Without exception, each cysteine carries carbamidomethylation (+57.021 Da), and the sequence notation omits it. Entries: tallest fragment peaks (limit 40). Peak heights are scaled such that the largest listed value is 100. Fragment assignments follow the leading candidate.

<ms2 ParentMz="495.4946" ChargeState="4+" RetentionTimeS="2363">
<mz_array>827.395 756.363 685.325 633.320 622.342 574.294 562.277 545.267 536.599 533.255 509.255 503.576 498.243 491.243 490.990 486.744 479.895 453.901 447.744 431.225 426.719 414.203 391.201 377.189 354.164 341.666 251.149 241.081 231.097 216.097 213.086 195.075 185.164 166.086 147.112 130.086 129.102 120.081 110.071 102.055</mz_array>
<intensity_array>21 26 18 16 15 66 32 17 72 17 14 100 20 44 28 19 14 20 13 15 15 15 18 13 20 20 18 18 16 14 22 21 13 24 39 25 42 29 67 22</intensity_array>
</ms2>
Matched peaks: y1 +K at 147.112, y4 +SQE at 491.243, y6 +GH at 685.325, y7 +A at 756.363, y8 +A at 827.395, y8++ at 414.203, y10++ +TH at 533.255, y13+++ +RSE at 479.895, y14+++ +A at 503.576, y15+++ +V at 536.599, y16+++ +L at 574.294, y1-H2O at 129.102, y1-NH3 at 130.086, b2-H2O at 241.081, b3-H2O at 354.164, a1 at 102.055, a2 at 231.097, parent-H2O++++ at 490.990, int SQ at 216.097, immonium H at 110.071
Hits:
- EELVARSETHAAGHSQEK (confidence 0.99)
Error: -0.6 ppm
Matched intensity: 65%
Precursor neutral mass: 1977.949 Da
Residues the ladder does not order: R6-E8, T9-H10, G13-H14, S15-E17

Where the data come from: Sample from Homo sapiens. Conditions of this sample: material: colorectal tissue, microdissected cells (FFPE); clinical group: normal mucosa. For digestion, trypsin was used. Fragmentation used: HCD.